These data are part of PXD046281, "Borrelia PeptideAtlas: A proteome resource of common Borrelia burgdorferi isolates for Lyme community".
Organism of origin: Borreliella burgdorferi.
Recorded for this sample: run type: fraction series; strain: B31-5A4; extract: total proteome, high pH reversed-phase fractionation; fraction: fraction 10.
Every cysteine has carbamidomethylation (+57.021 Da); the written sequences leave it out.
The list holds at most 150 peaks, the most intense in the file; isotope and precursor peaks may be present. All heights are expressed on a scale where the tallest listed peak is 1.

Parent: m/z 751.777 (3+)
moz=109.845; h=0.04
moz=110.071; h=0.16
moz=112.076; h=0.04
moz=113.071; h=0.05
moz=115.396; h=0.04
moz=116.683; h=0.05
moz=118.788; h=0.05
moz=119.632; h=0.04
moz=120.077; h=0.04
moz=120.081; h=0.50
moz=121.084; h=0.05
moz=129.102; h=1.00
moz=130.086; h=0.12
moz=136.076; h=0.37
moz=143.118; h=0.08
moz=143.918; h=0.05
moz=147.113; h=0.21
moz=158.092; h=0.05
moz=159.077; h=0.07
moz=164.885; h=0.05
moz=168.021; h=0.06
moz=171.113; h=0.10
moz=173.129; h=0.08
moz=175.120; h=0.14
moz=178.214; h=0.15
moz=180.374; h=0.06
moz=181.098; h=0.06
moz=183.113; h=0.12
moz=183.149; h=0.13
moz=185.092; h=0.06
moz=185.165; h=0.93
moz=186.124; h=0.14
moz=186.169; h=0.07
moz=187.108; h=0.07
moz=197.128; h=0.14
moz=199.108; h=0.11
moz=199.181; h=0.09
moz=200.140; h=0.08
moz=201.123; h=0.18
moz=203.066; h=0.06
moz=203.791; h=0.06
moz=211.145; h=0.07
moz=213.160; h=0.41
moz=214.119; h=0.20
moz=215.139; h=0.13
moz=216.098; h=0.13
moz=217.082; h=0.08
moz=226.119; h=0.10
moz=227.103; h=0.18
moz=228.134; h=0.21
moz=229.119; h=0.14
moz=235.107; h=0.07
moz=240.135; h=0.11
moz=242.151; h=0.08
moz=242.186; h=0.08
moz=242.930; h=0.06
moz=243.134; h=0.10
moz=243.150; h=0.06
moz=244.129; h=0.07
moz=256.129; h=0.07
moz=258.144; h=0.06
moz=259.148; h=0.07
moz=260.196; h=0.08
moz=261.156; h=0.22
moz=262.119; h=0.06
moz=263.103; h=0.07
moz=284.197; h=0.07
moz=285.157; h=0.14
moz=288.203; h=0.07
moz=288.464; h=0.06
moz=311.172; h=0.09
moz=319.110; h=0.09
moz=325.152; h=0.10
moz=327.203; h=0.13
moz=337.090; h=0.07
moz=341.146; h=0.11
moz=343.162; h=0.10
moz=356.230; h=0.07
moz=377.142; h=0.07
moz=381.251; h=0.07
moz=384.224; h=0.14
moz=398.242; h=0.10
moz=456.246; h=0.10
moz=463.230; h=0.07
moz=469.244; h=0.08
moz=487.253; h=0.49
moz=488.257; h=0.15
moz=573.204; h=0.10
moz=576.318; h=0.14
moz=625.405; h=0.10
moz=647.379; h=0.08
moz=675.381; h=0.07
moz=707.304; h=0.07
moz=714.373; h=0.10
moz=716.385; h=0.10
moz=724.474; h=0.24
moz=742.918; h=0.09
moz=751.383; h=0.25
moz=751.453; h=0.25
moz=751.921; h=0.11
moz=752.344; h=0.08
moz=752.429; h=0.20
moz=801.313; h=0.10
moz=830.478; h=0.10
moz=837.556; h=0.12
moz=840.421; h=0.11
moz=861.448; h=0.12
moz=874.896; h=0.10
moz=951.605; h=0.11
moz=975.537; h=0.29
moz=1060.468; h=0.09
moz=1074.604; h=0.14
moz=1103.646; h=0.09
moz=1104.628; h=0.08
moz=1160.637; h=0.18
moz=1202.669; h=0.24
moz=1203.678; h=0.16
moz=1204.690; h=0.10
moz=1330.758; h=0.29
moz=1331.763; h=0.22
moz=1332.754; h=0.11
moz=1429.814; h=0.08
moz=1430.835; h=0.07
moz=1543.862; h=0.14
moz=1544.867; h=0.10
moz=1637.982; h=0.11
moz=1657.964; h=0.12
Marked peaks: no ion series assigned
What it could be: unknown
Neutral mass: 2252.309 Da